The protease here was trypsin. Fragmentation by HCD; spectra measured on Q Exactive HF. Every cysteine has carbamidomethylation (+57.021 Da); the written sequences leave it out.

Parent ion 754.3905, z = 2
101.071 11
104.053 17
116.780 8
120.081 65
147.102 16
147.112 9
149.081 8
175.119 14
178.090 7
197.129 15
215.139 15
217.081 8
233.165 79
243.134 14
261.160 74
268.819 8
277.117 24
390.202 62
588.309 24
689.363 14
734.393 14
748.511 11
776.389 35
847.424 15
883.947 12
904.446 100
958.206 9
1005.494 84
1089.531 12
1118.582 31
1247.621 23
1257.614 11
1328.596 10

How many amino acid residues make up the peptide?
Length: 14 residues.

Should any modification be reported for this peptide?
No, none.

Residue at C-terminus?
Arginine (R).

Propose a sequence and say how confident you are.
{"IFELTGASTGLNER": "99%"}

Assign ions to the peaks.
175.119 -> y1, 588.309 -> y5, 689.363 -> y6, 776.389 -> y7, 847.424 -> y8, 904.446 -> y9, 1005.494 -> y10, 1118.582 -> y11, 1247.621 -> y12, 261.160 -> b2, 390.202 -> b3, 233.165 -> a2, 197.129 -> int. LT-H2O, 215.139 -> int. LT, 243.134 -> int. EL, 277.117 -> int. FE, 120.081 -> immonium F

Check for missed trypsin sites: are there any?
None were missed.

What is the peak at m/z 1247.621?
At m/z 1247.621 the ion is y12, which denotes the last 12 residues (ELTGASTGLNER), charge 1+.

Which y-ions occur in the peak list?
y1, y5, y6, y7, y8, y9, y10, y11 and y12.